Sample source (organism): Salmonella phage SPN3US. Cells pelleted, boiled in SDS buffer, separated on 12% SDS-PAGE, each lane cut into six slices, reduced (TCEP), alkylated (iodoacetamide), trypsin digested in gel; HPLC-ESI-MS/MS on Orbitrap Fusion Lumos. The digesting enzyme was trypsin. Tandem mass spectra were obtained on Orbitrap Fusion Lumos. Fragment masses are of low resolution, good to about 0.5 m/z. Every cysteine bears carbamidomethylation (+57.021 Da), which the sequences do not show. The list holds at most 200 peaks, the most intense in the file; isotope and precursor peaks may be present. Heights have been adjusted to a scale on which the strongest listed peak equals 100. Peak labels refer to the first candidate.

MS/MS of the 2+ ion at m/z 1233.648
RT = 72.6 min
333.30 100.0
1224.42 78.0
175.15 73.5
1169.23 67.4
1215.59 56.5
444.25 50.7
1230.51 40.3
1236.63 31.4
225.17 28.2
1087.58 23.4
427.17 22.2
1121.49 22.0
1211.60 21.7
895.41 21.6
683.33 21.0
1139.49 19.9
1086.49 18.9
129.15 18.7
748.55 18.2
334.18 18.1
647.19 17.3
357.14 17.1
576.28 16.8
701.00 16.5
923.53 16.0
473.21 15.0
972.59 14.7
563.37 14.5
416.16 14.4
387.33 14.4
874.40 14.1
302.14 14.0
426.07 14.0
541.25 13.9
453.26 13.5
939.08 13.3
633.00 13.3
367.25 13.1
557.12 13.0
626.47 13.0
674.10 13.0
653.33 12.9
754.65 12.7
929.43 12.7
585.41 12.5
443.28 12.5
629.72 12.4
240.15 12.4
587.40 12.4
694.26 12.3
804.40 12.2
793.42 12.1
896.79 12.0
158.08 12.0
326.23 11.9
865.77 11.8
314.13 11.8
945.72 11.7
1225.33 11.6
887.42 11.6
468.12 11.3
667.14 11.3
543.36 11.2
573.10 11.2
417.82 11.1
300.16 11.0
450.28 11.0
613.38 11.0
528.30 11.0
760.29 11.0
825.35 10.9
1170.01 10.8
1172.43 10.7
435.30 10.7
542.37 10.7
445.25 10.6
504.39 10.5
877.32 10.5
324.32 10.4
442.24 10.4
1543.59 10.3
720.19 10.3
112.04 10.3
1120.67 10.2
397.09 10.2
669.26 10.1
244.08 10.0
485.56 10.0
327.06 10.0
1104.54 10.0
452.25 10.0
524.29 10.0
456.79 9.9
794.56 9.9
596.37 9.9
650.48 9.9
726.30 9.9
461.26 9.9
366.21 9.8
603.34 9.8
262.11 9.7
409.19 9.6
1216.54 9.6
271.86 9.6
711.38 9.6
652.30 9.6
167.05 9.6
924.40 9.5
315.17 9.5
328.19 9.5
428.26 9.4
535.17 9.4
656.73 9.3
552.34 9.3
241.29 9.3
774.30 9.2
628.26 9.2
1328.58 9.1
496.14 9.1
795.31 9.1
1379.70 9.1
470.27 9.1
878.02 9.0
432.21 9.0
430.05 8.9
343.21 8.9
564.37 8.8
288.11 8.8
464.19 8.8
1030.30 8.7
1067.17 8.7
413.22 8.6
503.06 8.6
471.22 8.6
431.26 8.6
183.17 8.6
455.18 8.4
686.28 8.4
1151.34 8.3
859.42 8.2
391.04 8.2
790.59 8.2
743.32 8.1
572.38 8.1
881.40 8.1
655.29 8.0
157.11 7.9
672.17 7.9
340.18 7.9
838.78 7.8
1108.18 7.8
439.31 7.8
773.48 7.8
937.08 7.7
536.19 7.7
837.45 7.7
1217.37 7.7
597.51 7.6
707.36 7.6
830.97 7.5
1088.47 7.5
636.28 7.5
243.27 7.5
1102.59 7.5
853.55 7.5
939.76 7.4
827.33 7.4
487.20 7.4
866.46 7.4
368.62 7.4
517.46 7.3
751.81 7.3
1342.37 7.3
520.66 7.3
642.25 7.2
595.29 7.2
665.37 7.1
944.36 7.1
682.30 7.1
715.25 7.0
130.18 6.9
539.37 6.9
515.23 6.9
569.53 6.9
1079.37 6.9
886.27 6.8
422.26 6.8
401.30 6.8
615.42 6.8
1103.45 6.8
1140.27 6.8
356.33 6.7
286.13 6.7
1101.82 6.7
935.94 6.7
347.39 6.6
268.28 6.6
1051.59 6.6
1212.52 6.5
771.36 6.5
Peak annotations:
* 175.15 = y1 +R
* 262.11 = y2 +S
* 333.30 = y3 +A
* 576.28 = y5 +QD
* 760.29 = y7 +IA
* 859.42 = y8 +V
* 972.59 = y9 +L
* 1230.51 = y11 +EE
* 1169.23 = y22 2+
* 288.11 = b3 +EGT
* 444.25 = b4 +R
* 541.25 = b5 +P
* 711.38 = b7 +AV
* 923.53 = b9 +VI
* 1236.63 = b12 +PTN(+0.98)
* 157.11 = y1-H2O
* 158.08 = y1-NH3
* 743.32 = y7-NH3
* 427.17 = b4-NH3
* 524.29 = b5-NH3
* 595.29 = b6-NH3
* 694.26 = b7-NH3
* 793.42 = b8-NH3
* 1224.42 = parent-H2O 2+
* 445.25 = b4 iso1
* 924.40 = b9 iso1
First choice: EGTRPAVVIPTN(+0.98)EELVIAQDASR, probability 98%
Mods: deamidation on N12
Monoisotopic mass: 2465.2762 Da
Backbone bonds with an ion: 14 of 22
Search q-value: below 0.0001
Order not fixed by the main ion series: G2-T3, A6-V7, V8-I9, P10-N12, I17-A18, Q19-D20